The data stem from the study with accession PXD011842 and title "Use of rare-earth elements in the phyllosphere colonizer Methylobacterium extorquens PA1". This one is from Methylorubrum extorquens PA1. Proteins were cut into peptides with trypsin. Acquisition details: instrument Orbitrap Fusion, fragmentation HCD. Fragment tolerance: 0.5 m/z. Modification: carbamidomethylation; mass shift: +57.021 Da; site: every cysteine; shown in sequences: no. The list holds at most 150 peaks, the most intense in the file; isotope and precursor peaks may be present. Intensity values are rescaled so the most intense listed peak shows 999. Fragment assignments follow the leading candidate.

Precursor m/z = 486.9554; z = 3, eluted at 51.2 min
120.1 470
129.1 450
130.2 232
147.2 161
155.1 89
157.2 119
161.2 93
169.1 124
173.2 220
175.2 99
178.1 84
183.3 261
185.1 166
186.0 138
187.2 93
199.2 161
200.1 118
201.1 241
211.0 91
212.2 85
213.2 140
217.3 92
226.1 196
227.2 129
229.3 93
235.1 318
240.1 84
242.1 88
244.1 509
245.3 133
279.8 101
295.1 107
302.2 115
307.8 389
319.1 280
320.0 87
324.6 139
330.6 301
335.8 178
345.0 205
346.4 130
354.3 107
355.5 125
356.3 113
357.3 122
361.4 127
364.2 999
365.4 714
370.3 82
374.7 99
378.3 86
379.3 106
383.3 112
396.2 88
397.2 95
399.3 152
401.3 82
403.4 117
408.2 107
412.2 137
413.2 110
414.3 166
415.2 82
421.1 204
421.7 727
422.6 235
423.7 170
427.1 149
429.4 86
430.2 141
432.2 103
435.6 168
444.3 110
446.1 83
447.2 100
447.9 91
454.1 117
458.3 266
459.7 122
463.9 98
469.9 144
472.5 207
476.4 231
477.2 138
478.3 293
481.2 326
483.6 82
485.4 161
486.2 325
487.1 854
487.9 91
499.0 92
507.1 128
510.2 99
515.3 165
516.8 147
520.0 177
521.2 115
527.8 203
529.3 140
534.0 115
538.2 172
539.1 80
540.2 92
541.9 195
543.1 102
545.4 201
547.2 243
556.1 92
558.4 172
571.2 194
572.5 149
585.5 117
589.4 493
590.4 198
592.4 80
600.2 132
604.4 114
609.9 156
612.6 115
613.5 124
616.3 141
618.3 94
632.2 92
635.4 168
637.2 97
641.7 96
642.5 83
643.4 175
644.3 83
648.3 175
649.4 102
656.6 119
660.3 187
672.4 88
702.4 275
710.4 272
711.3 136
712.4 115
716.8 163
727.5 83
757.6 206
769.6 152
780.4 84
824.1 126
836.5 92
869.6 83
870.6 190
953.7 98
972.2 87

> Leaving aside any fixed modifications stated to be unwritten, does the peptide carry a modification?
The answer is no.

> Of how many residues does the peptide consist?
It has 12 residues.

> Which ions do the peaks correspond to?
- imm F, 120.1
- y(1)-H2O, 129.1
- y(1), 147.2
- a(2), 235.1
- y(2), 244.1
- y(4), 476.4
- parent-H2O(3+), 481.2
- b(4), 547.2
- y(5), 589.4
- y(5)+i, 590.4
- y(11)(2+), 672.4
- y(6), 702.4

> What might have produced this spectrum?
DFRKPLILMTPK, very high, 99%